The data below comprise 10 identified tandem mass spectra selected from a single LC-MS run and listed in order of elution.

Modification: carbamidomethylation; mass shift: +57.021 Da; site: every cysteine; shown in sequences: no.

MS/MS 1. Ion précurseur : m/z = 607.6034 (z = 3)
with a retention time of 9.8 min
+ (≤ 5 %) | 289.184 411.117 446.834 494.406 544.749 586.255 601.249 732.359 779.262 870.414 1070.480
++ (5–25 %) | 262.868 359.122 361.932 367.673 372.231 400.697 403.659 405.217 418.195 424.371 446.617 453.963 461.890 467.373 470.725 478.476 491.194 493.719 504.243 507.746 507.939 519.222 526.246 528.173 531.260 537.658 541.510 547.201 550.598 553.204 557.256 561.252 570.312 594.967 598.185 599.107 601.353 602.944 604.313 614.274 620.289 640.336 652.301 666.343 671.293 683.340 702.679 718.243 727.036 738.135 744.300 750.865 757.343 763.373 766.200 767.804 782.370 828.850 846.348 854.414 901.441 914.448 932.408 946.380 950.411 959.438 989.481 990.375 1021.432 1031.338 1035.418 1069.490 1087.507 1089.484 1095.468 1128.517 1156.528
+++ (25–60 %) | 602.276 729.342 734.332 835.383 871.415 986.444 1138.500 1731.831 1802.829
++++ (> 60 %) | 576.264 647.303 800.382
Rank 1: KLEDGADAADTSAGDDAAK
Confidence: fairly confident
Modified residues: none
Calculated monoisotopic mass: 1819.8072 Da
Residues whose order the peaks leave open: K1-D7, G14-D16, A17-K19
Fragment matches: 576.264 (y6) | 800.382 (b8) | 647.303 (y7) | 729.342 (b7) | 734.332 (y8) | 835.383 (y9) | 871.415 (b9) | 986.444 (b10) | 1087.507 (b11) | 1156.528 (b12-H2O) | 614.274 (b13-H2O²⁺) | 950.411 (y10) | 1021.432 (y11) | 1069.490 (b11-H2O) | 400.697 (b8²⁺) | 782.370 (b8-H2O) | 359.122 (internal DGAD) | 493.719 (b10²⁺) | 367.673 (y8²⁺) | 418.195 (y9²⁺) | 932.408 (y10-H2O) | 526.246 (b5-NH3) | 828.850 (b18-H2O²⁺) | 1070.480 (b11-NH3) | 289.184 (y3)

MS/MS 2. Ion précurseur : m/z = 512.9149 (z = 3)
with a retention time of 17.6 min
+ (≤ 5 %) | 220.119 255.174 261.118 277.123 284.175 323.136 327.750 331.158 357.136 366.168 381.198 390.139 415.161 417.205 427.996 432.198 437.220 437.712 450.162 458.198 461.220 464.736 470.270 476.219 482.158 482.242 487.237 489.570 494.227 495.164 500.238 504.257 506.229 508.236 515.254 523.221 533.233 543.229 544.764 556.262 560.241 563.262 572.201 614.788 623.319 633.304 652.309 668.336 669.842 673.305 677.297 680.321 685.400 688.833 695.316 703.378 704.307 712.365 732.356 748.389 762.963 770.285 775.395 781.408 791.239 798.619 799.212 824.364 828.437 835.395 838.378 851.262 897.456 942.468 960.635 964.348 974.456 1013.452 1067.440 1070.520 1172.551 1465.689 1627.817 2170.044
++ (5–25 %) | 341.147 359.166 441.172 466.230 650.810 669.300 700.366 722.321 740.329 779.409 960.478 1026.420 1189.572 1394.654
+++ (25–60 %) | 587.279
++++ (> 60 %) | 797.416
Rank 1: AFETQYPLSTDHK
Confidence: confident
Modified residues: none
Calculated monoisotopic mass: 1535.7256 Da
Residues whose order the peaks leave open: F2-E3, T10-D11, H12-K13
Fragment matches: 797.416 (y7) | 587.279 (y5) | 960.478 (y8) | 1189.572 (y10) | 700.366 (y6) | 650.810 (y11-H2O²⁺) | 779.409 (y7-H2O) | 740.329 (b6) | 722.321 (b6-H2O) | 441.172 (internal STDH) | 1070.520 (y9-H2O) | 500.238 (y4) | 942.468 (y8-H2O) | 544.764 (y9²⁺) | 1172.551 (y10-NH3) | 560.241 (b5-NH3) | 1465.689 (y12) | 284.175 (y2) | 482.242 (y4-H2O)

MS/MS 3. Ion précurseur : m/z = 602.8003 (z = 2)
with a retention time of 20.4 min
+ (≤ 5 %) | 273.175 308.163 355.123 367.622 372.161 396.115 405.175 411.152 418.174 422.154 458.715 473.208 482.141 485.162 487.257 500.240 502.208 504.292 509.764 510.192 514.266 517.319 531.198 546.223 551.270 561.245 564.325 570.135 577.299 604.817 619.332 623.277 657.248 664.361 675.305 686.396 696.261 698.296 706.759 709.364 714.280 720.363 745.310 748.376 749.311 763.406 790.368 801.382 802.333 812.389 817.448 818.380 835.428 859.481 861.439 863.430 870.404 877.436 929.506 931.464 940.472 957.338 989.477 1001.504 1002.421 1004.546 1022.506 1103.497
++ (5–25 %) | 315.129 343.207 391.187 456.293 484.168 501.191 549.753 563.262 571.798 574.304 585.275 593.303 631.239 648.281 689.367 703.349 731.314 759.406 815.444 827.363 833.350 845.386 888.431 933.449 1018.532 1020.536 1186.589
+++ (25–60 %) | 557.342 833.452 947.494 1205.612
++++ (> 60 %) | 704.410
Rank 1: GEANEFTIAPR
Confidence: confident
Modified residues: none
Calculated monoisotopic mass: 1203.5884 Da
Residues whose order the peaks leave open: G1-E2, A9-R11
Fragment matches: 704.410 (y6) | 557.342 (y5) | 947.494 (y8) | 833.452 (y7) | 343.207 (y3) | 456.293 (y4) | 1018.532 (y9) | 484.168 (b5-NH3) | 815.444 (y7-H2O) | 501.191 (b5) | 631.239 (b6-NH3) | 315.129 (internal EAN) | 1001.504 (y9-NH3) | 749.311 (b7) | 355.123 (b4-NH3) | 686.396 (y6-H2O)

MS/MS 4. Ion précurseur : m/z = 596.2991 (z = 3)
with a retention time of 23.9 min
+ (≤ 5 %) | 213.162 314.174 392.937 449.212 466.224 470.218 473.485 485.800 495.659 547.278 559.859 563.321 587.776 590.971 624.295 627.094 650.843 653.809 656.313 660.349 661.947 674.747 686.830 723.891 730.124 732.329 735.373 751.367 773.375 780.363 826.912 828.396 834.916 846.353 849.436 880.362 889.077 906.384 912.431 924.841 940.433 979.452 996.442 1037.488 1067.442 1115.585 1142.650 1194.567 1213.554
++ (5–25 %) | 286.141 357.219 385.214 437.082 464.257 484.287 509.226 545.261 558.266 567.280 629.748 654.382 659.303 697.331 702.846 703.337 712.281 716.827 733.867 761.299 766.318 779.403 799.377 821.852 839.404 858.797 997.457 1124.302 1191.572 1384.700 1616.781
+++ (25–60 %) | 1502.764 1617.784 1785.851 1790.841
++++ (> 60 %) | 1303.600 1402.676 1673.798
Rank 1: LGDVVGIHTCGDVPYGK
Confidence: confident
Modified residues: only the fixed ones
Calculated monoisotopic mass: 1785.8720 Da
Protein: Cell division control protein 48 (AM587_10011467, W2I822)
Residues whose order the peaks leave open: G6-I7, T9-C10, G11-D12, P14-K17
Fragment matches: 1402.676 (y13) | 1673.798 (y16) | 1303.600 (y12) | 1616.781 (y15) | 286.141 (b3) | 464.257 (y4) | 385.214 (b4) | 654.382 (b7) | 828.396 (y16-H2O²⁺) | 735.373 (y7) | 996.442 (y9) | 314.174 (internal DVV) | 751.367 (y14²⁺) | 563.321 (y5)

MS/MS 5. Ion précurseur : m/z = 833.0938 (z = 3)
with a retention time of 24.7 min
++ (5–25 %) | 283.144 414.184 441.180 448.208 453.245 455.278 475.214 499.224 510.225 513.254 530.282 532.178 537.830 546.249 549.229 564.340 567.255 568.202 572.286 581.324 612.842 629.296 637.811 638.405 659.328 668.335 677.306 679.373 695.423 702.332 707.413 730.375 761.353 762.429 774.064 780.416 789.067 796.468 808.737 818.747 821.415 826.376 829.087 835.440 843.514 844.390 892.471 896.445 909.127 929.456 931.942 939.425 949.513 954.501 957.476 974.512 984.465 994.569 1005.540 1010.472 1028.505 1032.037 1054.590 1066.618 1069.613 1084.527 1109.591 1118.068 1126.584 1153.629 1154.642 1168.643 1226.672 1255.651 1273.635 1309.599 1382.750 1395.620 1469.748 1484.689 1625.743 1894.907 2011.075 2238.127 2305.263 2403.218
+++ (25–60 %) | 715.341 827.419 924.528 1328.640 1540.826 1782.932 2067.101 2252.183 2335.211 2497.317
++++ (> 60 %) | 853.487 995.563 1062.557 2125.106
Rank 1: GSTQGGNIEIASGTASAAAGTGGHLALK
Confidence: confident
Modified residues: none
Calculated monoisotopic mass: 2496.2568 Da
Residues whose order the peaks leave open: G1-T3, N7-I8, G13-T14, G23-A26, L27-K28
Fragment matches: 853.487 (y9) | 1062.557 (y24²⁺) | 995.563 (y11) | 2252.183 (y25) | 924.528 (y10) | 2335.211 (y26-H2O) | 1782.932 (y20) | 2067.101 (y23) | 1540.826 (y18) | 827.419 (precursor-NH3³⁺) | 715.341 (b8) | 1469.748 (y17) | 796.468 (y8) | 695.423 (y7) | 1382.750 (y16) | 844.390 (b9) | 1005.540 (y22²⁺) | 1028.505 (b11) | 612.842 (y14²⁺) | 957.476 (b10) | 1484.689 (b17-H2O) | 2238.127 (b26) | 1118.068 (y25-NH3²⁺) | 1153.629 (y13) | 1066.618 (y12) | 826.376 (b9-H2O) | 1126.584 (y25²⁺) | 638.405 (y6) | 564.340 (y5-NH3) | 1010.472 (b11-H2O)

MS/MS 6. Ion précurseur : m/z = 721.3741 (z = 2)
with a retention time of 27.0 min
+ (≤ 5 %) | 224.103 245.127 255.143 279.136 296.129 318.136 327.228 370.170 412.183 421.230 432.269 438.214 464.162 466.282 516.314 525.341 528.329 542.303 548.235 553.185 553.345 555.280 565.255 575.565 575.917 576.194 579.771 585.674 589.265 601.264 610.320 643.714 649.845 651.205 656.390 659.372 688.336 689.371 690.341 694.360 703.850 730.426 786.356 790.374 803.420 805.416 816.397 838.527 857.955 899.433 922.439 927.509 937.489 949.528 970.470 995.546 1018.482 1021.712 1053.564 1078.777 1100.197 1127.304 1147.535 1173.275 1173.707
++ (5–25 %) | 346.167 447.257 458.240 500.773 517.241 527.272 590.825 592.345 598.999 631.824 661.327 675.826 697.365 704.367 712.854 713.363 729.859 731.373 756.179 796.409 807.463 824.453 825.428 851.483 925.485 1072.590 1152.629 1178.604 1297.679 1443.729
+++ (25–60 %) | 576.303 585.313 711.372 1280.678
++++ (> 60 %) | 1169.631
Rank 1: GSQPFTLTYGGVSK
Confidence: confident
Modified residues: none
Calculated monoisotopic mass: 1440.7249 Da
Residues whose order the peaks leave open: G1-S2, G10-K14
Fragment matches: 1169.631 (y11) | 585.313 (y11²⁺) | 711.372 (y7) | 576.303 (y11-H2O²⁺) | 824.453 (y8) | 447.257 (y5) | 713.363 (b7-H2O) | 517.241 (b5) | 731.373 (b7) | 1297.679 (y12) | 712.854 (precursor-NH3²⁺) | 601.264 (b6-NH3) | 370.170 (b4) | 245.127 (a3) | 610.320 (y6)

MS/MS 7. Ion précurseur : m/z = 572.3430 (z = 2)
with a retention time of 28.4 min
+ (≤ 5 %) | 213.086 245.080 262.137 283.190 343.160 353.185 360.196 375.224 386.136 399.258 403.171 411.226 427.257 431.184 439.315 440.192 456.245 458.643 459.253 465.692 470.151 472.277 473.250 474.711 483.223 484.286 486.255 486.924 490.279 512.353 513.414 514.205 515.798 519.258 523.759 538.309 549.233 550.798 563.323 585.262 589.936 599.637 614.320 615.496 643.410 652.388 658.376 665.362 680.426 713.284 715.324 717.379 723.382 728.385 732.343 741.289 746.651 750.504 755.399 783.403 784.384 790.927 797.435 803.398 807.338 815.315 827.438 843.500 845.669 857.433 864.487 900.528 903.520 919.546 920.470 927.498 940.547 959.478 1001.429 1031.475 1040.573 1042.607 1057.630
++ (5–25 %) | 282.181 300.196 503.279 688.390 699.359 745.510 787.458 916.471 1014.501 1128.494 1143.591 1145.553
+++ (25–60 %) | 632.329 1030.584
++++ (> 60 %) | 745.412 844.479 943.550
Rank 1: LSVVIEQLDK
Confidence: fairly confident
Modified residues: none
Calculated monoisotopic mass: 1142.6547 Da
Residues whose order the peaks leave open: D9-K10
Fragment matches: 745.412 (y6) | 844.479 (y7) | 943.550 (y8) | 1030.584 (y9) | 632.329 (y5) | 282.181 (b3-H2O) | 300.196 (b3) | 503.279 (y4) | 486.255 (y4-NH3) | 375.224 (y3) | 563.323 (precursor-H2O²⁺) | 399.258 (b4) | 262.137 (y2) | 614.320 (y5-H2O) | 827.438 (y7-NH3) | 515.798 (y9²⁺) | 728.385 (y6-NH3) | 472.277 (y8²⁺) | 512.353 (b5)

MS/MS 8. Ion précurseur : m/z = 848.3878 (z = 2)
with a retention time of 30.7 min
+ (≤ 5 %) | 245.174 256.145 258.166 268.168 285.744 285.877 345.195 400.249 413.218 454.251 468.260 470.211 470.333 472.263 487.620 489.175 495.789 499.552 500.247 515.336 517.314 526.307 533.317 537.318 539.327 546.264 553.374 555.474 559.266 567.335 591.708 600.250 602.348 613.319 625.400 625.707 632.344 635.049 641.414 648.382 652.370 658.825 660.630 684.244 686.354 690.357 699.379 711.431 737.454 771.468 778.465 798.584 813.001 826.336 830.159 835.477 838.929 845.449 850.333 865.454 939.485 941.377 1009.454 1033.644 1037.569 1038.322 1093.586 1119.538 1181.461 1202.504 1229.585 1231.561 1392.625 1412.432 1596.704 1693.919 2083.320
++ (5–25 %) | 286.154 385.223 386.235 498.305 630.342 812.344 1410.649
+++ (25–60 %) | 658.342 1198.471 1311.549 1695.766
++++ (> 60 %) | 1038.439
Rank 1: VWVLCPETDEEYR
Confidence: confident
Modified residues: only the fixed ones
Calculated monoisotopic mass: 1694.7610 Da
Residues whose order the peaks leave open: T8-R13
Fragment matches: 1038.439 (y8) | 1198.471 (y9) | 1695.766 (precursor) | 658.342 (b5) | 1311.549 (y10) | 385.223 (b3) | 498.305 (b4) | 286.154 (b2) | 630.342 (a5) | 812.344 (y6) | 941.377 (y7) | 1596.704 (y12) | 1392.625 (y11-H2O) | 559.266 (internal WVLC)

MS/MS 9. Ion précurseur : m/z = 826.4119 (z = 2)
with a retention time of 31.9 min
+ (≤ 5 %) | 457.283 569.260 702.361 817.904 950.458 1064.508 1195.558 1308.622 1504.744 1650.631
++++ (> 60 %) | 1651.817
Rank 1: FPVIMNPVNAGYSDK
Confidence: fairly confident
Modified residues: none
Calculated monoisotopic mass: 1650.8076 Da
Residues whose order the peaks leave open: P2-V3, P7-A10, G11-K15
Fragment matches: 1651.817 (precursor) | 950.458 (y9) | 702.361 (b6) | 1064.508 (y10) | 1504.744 (y14) | 1195.558 (y11) | 817.904 (precursor-NH3²⁺) | 457.283 (b4) | 569.260 (y5) | 1308.622 (y12)

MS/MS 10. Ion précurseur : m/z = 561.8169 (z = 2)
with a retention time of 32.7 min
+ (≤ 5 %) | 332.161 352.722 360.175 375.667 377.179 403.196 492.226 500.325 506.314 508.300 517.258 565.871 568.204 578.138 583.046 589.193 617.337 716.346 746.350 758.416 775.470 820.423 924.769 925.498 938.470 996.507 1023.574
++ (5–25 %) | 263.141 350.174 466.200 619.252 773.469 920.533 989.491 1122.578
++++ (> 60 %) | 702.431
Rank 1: TTFAPVAFIR
Confidence: fairly confident
Modified residues: none
Calculated monoisotopic mass: 1121.6233 Da
Residues whose order the peaks leave open: P5-V6, A7-R10
Fragment matches: 702.431 (y6) | 773.469 (y7) | 920.533 (y8) | 350.174 (b3) | 403.196 (b4-H2O) | 332.161 (b3-H2O) | 617.337 (b6) | 506.314 (y4)

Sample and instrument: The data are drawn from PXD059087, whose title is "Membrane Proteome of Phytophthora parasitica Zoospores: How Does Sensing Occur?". Species sampled: Phytophthora nicotianae. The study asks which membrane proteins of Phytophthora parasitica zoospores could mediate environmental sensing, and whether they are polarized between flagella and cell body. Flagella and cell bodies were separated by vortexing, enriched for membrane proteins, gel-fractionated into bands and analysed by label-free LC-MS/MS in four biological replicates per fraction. Flagella and cell bodies separated, membrane proteins enriched (Mem-PER kit), SDS-PAGE gel bands trypsin-digested, C18 desalted; nanoElute C18 Aurora column, timsTOF Pro, positive DDA-PASEF, PEAKS label-free quantification. The proteins were cleaved with trypsin. Spectra from timsTOF Pro.